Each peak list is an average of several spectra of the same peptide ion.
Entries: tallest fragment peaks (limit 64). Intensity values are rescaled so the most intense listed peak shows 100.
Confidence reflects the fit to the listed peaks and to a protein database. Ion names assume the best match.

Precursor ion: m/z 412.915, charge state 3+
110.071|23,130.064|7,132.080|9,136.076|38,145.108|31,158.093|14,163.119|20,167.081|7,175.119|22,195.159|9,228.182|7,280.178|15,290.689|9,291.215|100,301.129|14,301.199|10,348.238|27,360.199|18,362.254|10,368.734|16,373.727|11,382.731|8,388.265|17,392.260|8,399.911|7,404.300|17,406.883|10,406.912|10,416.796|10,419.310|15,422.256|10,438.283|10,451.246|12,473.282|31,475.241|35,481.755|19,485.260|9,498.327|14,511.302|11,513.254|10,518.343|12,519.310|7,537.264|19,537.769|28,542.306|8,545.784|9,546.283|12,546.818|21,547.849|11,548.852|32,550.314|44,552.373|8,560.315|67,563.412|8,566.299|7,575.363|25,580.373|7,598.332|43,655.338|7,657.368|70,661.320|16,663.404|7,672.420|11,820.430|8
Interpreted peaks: y1 +R 175.119, y3 +AN 360.199, y4 +L 473.282, y5 +S 560.315, y6 +P 657.368, y7 +Y 820.430, b2 +[+144.1021]-K[+144.1021]Y 580.373, b2^2 290.689, b4^2 +PS 382.731, y1-17 158.093, y5-18 542.306, b4-18^2 373.727, a2 552.373, precursor-18^3 406.912, imm Y 136.076, cleaved tag 145.108
Top hit: [+144.1021]-K[+144.1021]YPSLANR
P(correct): 99%
Backbone bonds with an ion: 6 of 7

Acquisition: This sample is of Plasmodium falciparum origin. Fragmentation | HCD.